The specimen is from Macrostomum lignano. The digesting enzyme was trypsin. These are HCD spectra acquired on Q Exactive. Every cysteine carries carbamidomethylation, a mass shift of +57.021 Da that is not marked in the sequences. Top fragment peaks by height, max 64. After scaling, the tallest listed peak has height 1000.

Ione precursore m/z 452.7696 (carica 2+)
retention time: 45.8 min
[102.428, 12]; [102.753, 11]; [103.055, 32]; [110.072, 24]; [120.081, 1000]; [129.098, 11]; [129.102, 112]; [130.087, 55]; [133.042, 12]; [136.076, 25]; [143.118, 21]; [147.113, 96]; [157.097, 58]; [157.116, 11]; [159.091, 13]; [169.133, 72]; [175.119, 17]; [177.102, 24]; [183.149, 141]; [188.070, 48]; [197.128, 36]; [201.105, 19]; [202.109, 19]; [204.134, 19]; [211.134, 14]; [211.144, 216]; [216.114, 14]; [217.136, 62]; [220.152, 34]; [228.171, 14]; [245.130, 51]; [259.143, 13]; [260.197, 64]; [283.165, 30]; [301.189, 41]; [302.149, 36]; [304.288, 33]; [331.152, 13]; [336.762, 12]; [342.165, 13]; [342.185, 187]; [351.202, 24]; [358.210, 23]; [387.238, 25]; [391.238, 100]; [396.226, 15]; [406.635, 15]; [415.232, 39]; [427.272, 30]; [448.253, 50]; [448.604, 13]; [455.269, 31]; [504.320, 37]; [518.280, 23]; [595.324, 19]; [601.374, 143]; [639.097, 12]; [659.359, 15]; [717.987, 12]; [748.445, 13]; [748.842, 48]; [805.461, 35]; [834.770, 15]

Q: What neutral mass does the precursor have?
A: 903.525 Da. Working: subtract the proton mass 1.00728 from the m/z, then multiply by 2.

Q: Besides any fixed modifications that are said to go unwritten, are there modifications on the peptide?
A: No modification to report.

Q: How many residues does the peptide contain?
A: It has 8 residues.

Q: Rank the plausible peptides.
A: VGFPLMIK, confident, 99%

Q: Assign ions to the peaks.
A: 120.08 -> imm. F, 129.10 -> a2, 130.09 -> y1-NH3, 147.11 -> y1, 157.10 -> b2, 183.15 -> internal PL-CO, 211.14 -> internal PL, 217.14 -> internal FP-CO, 245.13 -> internal FP, 260.20 -> y2, 301.19 -> y5^2+, 302.15 -> internal GFP, 342.19 -> internal PLM, 358.21 -> internal FPL, 391.24 -> y3, 415.23 -> internal GFPL, 455.27 -> internal PLMI, 504.32 -> y4, 601.37 -> y5, 748.45 -> y6, 805.46 -> y7